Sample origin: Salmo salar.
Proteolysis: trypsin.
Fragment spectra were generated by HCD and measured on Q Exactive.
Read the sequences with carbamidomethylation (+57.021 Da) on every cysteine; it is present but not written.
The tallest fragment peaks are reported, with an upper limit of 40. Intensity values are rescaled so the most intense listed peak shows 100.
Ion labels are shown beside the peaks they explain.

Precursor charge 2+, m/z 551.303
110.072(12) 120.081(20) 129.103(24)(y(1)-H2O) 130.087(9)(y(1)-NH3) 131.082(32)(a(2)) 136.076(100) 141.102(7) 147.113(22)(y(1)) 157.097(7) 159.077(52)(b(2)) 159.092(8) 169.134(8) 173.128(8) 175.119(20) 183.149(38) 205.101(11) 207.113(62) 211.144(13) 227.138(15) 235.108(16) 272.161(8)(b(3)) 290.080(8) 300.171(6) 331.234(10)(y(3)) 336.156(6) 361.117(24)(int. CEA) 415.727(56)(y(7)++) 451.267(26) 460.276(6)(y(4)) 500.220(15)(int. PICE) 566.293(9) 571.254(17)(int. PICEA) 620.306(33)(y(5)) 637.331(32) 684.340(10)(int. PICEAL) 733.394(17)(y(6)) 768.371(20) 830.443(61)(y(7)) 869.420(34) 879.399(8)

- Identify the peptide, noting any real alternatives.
  1) SALPICEALK (prob. 0.99)

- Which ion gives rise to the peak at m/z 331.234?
  m/z 331.234, ion y(3), the last 3 residues (ALK), charge 1+.

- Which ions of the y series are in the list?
  y1, y3, y4, y5, y6 and y7.

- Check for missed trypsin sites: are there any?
  The peptide contains none.